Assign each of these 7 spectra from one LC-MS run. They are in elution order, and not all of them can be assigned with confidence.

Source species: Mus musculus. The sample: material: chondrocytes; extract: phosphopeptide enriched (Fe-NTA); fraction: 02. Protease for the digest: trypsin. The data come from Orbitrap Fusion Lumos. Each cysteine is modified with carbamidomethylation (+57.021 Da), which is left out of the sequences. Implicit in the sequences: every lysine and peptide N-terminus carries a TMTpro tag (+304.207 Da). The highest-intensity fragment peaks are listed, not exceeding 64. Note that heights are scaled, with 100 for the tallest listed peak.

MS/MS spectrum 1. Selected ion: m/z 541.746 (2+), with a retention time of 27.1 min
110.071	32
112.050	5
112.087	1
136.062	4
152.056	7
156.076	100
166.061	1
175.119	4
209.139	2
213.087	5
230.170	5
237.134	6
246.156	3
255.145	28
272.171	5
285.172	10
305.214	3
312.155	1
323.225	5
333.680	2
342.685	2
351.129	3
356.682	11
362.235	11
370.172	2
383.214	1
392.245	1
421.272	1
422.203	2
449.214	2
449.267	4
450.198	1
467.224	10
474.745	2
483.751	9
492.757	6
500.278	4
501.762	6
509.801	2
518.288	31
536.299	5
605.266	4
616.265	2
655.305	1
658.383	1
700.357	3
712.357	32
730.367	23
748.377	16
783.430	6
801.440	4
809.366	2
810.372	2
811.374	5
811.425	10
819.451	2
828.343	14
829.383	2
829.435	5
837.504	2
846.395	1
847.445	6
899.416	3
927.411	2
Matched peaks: H immonium = 110.071 | y1 = 156.076 | int. PD = 213.087 | y2-H2O = 237.134 | y2 = 255.145 | cleaved tag = 305.214 | int. PDV = 312.155 | b1 = 362.235 | y3 = 370.172 | a2 = 421.272 | y4-H2O = 449.214 | b2 = 449.267 | y4 = 467.224 | parent-H3PO4²⁺ = 492.757 | b3-H3PO4 = 518.288 | b3 = 616.265 | b5-H3PO4 = 730.367 | b5 = 828.343 | b6-H3PO4 = 829.435 | a6 = 899.416 | b6 = 927.411
Likeliest peptide: GSS[Phospho]PDVH, probability 99%
PTMs: phosphorylation on S3 | Formula: C36[13C]7H69N10[15N]2O18P | Cleavages seen: 6 of 6 | From protein: Caveolae-associated protein 1 (Cavin1, O54724) | Position in protein: 366-372 | Protein's organism: Mus musculus | Termini: one end was not made by the enzyme

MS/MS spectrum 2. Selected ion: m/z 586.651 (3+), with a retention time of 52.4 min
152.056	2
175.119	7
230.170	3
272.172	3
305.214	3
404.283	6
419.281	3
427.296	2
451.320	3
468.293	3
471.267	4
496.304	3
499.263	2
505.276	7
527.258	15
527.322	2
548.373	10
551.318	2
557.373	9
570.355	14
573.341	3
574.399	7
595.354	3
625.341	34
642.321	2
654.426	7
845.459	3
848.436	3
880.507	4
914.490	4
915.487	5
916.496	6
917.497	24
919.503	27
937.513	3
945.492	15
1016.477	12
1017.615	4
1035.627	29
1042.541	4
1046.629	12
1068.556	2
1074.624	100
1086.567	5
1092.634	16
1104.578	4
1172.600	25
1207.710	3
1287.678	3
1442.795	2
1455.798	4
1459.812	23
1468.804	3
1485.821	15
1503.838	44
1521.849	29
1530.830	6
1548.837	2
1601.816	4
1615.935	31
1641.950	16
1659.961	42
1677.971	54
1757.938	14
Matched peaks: y1 = 175.119 | cleaved tag = 305.214 | y4 = 471.267 | b2-NH3 = 557.373 | b2 = 574.399 | b9-H3PO4²⁺ = 595.354 | y6 = 625.341 | b3-NH3 = 654.426 | b7-H3PO4 = 1035.627 | y11-H3PO4 = 1086.567 | b9 = 1287.678 | parent = 1757.938
Likeliest peptide: LRPPPTS[Phospho]PGPQAR, probability 65%; else LRPPPT[Phospho]SPGPQAR, probability 5%
These differ only in where the modification sits.

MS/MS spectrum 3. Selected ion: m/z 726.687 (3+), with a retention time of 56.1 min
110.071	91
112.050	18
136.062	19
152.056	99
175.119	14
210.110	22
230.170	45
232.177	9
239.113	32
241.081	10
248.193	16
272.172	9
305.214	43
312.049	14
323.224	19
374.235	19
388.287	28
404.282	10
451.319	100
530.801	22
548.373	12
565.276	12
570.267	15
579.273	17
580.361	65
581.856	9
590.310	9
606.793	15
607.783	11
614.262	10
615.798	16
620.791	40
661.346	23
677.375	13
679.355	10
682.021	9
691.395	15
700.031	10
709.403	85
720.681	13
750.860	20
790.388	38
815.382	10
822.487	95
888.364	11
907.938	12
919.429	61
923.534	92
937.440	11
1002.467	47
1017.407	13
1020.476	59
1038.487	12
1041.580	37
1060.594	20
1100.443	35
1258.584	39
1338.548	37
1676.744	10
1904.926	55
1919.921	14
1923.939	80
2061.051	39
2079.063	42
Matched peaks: H immonium = 110.071 | int. TH = 239.113 | cleaved tag = 305.214 | y1 = 451.319 | y6²⁺ = 530.801 | b8-H3PO4²⁺ = 579.273 | y2 = 580.361 | b3-H3PO4 = 590.310 | b4-H3PO4 = 661.346 | y3-H2O = 691.395 | y3 = 709.403 | parent-H2O³⁺ = 720.681 | b11-H3PO4²⁺ = 750.860 | b5-H3PO4 = 790.388 | b12-H3PO4²⁺ = 815.382 | y4 = 822.487 | b5 = 888.364 | b6-H3PO4 = 919.429 | y5 = 923.534 | b6 = 1017.407 | b7-H3PO4 = 1020.476 | y6 = 1060.594 | b7-H2O = 1100.443 | b9-H3PO4 = 1258.584 | b9-H2O = 1338.548
Likeliest peptide: S[Phospho]ESAEETHTLEEK, probability 90%; else SES[Phospho]AEETHTLEEK, probability 5%
These differ only in where the modification sits.
PTMs: phosphorylation on S1 | Formula: C76[13C]14H147N18[15N]4O37P | Cleavages seen: 8 of 12 | From protein: Ran-binding protein 3 (Ranbp3, Q9CT10) | Position in protein: 148-160 | Protein's organism: Mus musculus | Termini: one end was not made by the enzyme

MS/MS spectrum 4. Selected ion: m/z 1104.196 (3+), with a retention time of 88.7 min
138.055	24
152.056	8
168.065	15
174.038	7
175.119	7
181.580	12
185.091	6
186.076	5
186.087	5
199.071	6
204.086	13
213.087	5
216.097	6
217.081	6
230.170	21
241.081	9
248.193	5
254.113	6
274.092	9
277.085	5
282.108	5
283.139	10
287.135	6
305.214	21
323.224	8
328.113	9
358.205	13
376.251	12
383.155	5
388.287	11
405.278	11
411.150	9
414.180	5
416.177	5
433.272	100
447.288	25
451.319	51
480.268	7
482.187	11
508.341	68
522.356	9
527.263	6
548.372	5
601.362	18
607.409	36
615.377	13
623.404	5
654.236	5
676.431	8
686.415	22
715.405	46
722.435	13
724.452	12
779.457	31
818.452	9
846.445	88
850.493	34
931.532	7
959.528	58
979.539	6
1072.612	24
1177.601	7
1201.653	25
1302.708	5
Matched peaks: int. AN = 186.087 | int. ES-H2O = 199.071 | int. ES = 217.081 | int. PAN = 283.139 | int. TGQ = 287.135 | cleaved tag = 305.214 | a1 = 405.278 | int. PANM = 414.180 | int. ETGQ = 416.177 | b1 = 433.272 | y1 = 451.319 | y2 = 508.341 | int. PANMI = 527.263 | b3 = 601.362 | y3 = 607.409 | b4 = 715.405 | y4 = 722.435 | y5 = 779.457 | a5 = 818.452 | b5 = 846.445 | y6 = 850.493 | a6 = 931.532 | b6 = 959.528 | y7 = 979.539 | b7 = 1072.612 | y9-H3PO4 = 1177.601 | b8 = 1201.653 | b9 = 1302.708
Likeliest peptide: QPANMILETGQESETTS[Phospho]EEAGDVGK isolated at M+1, probability 65%; else QPANMILETGQES[Phospho]ETTSEEAGDVGK isolated at M+1, probability 15%; else QPANMILETGQESETT[Phospho]SEEAGDVGK isolated at M+1, probability 10%; else QPANMILETGQESET[Phospho]TSEEAGDVGK isolated at M+1, probability 10%
These differ only in where the modification sits.
From protein: Transport and Golgi organization protein 1 homolog (Mia3, Q8BI84) | Position in protein: 756-780 | Protein's organism: Mus musculus

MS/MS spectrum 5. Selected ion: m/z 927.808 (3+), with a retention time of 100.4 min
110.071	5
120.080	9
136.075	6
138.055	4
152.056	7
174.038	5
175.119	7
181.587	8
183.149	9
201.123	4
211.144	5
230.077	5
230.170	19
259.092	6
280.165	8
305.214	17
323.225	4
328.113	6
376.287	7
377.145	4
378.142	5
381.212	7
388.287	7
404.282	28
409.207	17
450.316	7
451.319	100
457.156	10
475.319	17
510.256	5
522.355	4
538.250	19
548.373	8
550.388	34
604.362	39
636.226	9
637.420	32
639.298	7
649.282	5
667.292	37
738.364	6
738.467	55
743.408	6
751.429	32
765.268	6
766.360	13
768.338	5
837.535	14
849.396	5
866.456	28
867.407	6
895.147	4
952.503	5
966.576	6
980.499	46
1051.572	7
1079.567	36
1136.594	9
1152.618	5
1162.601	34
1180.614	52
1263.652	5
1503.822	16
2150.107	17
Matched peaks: F immonium = 120.080 | int. PL-CO = 183.149 | int. LS = 201.123 | int. PL = 211.144 | int. N[Deamidated]N = 230.077 | int. EE = 259.092 | cleaved tag = 305.214 | a1 = 376.287 | int. FN[Deamidated]N = 377.145 | int. VT[Phospho]P = 378.142 | b1 = 404.282 | y1 = 451.319 | b2 = 475.319 | y2 = 550.388 | b3 = 604.362 | y3 = 637.420 | y4 = 738.467 | b4 = 751.429 | y5 = 837.535 | b5 = 866.456 | parent-H3PO4³⁺ = 895.147 | a6 = 952.503 | y6 = 966.576 | b6 = 980.499 | a7 = 1051.572 | b7 = 1079.567 | b8-H3PO4 = 1162.601 | y11-H2O = 1503.822
Likeliest peptide: VAEFN[Deamidated]NVT[Phospho]PLSEEEVTSVK, probability 90%
PTMs: deamidation on N5 and phosphorylation on T8 | Formula: C107[13C]14H196N23[15N]4O44P | Cleavages seen: 13 of 18 | From protein: Microtubule-associated protein 4 (Map4, P27546) | Position in protein: 496-514 | Protein's organism: Mus musculus

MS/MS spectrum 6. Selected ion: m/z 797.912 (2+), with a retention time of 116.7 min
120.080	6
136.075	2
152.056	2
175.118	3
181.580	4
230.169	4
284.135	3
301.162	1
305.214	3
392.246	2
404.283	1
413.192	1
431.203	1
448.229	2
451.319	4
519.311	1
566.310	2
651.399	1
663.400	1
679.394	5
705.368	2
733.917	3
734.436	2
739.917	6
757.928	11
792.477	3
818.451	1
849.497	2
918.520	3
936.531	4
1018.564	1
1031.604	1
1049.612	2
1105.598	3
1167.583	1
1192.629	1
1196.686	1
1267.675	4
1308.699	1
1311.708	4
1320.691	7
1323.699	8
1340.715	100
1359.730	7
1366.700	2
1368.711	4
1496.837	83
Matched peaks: F immonium = 120.080 | y1 = 175.118 | y3-H3PO4 = 301.162 | cleaved tag = 305.214 | b1 = 392.246 | y4-H3PO4 = 448.229 | b3 = 566.310 | a4 = 651.399 | b4 = 679.394 | y7-H3PO4 = 705.368 | b5 = 792.477 | y8-H3PO4 = 818.451 | b6 = 849.497 | b7-H2O = 918.520 | b7 = 936.531 | y10-H3PO4 = 1018.564 | b8-H2O = 1031.604 | b8 = 1049.612 | y11-H3PO4 = 1105.598 | b9 = 1196.686
Likeliest peptide: SSSLLGSLFGS[Phospho]R, probability 90%
PTMs: phosphorylation on S11 | Formula: C60[13C]7H113N16[15N]2O24P | Cleavages seen: 9 of 11 | From protein: IQ motif and Sec7 domain 1 (Iqsec1, E9PUA3) | Position in protein: 963-974 | Protein's organism: Mus musculus | Termini: one end was not made by the enzyme

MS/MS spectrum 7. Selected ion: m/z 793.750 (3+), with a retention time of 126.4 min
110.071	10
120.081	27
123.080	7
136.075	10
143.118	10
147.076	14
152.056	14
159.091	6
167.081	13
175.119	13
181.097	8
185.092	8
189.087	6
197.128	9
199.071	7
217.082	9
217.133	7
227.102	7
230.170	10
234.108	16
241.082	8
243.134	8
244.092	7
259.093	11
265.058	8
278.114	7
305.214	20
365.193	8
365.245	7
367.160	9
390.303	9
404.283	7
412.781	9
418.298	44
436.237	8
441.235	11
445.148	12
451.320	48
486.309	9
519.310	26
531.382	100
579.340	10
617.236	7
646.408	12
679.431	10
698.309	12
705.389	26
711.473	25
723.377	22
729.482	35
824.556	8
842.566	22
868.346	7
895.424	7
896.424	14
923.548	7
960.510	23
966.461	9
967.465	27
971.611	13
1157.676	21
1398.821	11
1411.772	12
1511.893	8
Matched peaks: y1 = 147.076 | y2-NH3 = 217.082 | y2 = 234.108 | cleaved tag = 305.214 | a1 = 390.303 | b1 = 418.298 | int. PTLE = 441.235 | b2 = 531.382 | b4-H2O = 711.473 | b4 = 729.482 | b5-H2O = 824.556 | b5 = 842.566 | y8 = 868.346 | b6 = 971.611 | b8 = 1157.676 | b10 = 1398.821 | b11 = 1511.893
Likeliest peptide: IIPTLEEGLQLPS[Phospho]PTATSQ, probability 85%; else IIPTLEEGLQLPSPT[Phospho]ATSQ, probability 10%
These differ only in where the modification sits.
PTMs: phosphorylation on S13 | Formula: C96[13C]7H173N22[15N]2O37P | Cleavages seen: 10 of 18 | From protein: Heterogeneous nuclear ribonucleoprotein K (Hnrnpk, P61979) | Position in protein: 104-122 | Protein's organism: Mus musculus | Termini: one end was not made by the enzyme